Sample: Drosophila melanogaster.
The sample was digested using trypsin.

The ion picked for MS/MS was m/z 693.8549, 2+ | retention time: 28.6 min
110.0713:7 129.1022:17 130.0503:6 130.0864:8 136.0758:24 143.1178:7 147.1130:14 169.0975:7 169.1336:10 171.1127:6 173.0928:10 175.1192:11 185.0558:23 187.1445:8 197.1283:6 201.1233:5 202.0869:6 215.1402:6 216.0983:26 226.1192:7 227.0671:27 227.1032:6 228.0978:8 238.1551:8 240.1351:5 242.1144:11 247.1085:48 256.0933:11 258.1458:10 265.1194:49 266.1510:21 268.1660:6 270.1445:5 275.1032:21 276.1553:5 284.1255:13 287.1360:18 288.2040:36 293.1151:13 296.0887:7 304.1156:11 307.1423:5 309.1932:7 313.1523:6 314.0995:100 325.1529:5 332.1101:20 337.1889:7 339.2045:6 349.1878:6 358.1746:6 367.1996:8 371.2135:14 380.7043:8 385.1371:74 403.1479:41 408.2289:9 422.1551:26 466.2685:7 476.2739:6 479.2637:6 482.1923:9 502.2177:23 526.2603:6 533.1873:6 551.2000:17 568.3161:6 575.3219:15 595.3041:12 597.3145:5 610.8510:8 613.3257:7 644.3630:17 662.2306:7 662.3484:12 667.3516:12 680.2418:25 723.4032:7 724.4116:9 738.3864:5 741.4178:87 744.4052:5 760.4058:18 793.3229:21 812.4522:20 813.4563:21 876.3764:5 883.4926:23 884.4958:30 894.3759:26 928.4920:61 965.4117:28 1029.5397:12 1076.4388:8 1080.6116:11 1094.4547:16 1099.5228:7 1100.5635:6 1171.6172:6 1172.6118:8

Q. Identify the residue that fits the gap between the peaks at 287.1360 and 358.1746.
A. The spacing comes out at 71.0386. That corresponds to alanine (A), residue mass 71.0371.

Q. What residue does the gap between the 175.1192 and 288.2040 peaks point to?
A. Peak-to-peak difference 113.0848; matches leucine or isoleucine (L/I), residue mass 113.0841.

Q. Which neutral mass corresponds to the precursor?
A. From (m/z − 1.00728) × 2 we get 1385.695 Da.

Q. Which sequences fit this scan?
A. SQAATPAPPYDLR
Est. probability: 0.99

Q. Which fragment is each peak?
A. 928.4920 = y8, 288.2040 = y2, 216.0983 = b2, 136.0758 = Y immonium, 760.4058 = y6, 287.1360 = b3, 1029.5397 = y9, 175.1192 = y1, 1172.6118 = y11 13C, 380.7043 = y6^2+, 1171.6172 = y11, 358.1746 = b4

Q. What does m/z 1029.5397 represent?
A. The m/z 1029.5397 peak is y9, meaning the last 9 residues (TPAPPYDLR), charge 1+.